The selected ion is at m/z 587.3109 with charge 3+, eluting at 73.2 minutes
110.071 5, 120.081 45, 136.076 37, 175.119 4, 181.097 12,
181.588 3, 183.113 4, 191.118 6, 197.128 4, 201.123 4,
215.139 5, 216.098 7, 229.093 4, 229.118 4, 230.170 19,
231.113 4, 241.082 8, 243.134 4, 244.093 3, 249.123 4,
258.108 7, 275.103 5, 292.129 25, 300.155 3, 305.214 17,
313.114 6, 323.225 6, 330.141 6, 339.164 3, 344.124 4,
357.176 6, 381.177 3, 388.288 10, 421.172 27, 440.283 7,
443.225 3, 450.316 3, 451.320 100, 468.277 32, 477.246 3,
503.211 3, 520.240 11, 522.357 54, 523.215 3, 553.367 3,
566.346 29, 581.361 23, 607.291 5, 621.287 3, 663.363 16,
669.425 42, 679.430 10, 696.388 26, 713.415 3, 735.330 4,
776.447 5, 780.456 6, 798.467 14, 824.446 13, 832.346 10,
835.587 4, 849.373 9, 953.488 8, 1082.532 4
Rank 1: YQEVTNNLEFAK(tmtpro) (99%)
Theoretical neutral mass: 1758.9113 Da; Mass error: -0.2 ppm; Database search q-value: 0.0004; Source protein: Caprin-1 (Caprin1, Q60865); Protein's organism: Mus musculus; Order not shown by the fragments: Y1-Q2
Fragment assignments:
mz,ion
120.08,Imm-F
136.08,Imm-Y
183.11,int(VT-18)
201.12,int(VT)
215.14,int(LE-28)
216.10,int(TN)
229.09,int(NN)
229.12,int(EV)
243.13,int(LE)
258.11,int(QE)
275.10,b2-17
292.13,b2
305.21,whole tag
330.14,int(TNN)
339.16,int(QEV-18)
357.18,int(QEV)
421.17,b3
443.23,int(TNNL)
451.32,y1
503.21,b4-17
520.24,b4
522.36,y2
621.29,b5
669.43,y3
735.33,b6
780.46,y4-18
798.47,y4
832.35,b7-17
849.37,b7

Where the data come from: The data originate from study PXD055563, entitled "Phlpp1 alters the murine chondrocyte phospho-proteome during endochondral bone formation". The specimen is from Mus musculus. Sample conditions: material: chondrocytes; extract: total protein (unenriched); fraction: 06. Digestion: trypsin. Tandem mass spectra were obtained on Orbitrap Fusion Lumos.